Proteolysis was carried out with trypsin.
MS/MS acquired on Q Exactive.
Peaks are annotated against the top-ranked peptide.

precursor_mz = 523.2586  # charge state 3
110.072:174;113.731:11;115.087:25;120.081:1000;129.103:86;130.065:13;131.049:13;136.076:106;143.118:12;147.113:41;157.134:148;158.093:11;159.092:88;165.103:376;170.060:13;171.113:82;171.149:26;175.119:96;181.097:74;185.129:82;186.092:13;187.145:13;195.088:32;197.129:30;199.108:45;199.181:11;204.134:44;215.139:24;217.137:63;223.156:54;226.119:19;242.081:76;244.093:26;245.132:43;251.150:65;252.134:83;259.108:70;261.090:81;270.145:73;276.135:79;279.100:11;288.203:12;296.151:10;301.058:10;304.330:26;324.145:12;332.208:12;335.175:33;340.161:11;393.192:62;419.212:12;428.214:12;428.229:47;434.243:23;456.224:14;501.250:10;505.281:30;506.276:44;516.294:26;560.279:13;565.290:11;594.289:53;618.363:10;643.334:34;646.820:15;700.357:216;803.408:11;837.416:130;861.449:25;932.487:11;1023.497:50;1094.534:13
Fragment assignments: Imm-H = 110.072, Imm-F = 120.081, y1-NH3 = 158.093, Imm-W = 159.092, PT-CO internal = 171.113, y1 = 175.119, PT-H2O internal = 181.097, HG internal = 195.088, PT internal = 199.108, HI-CO internal = 223.156, QP internal = 226.119, HI internal = 251.150, PTA-H2O internal = 252.134, b2-NH3 = 259.108, PTA internal = 270.145, b2 = 276.135, WH-CO internal = 296.151, WH internal = 324.145, y3 = 393.192, y7 2+ = 419.212, b4-H2O = 456.224, y4 = 506.276, y5 = 643.334, y11 2+ = 646.820, y6 = 700.357, y7 = 837.416, y8 = 1023.497, y9 = 1094.534
Putative IDs:
* FQPTAWHGHISMR (prob. 0.99)
Modified residues: none
Calculated monoisotopic mass: 1566.7514 Da
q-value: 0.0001
Neutral mass: 1566.754 Da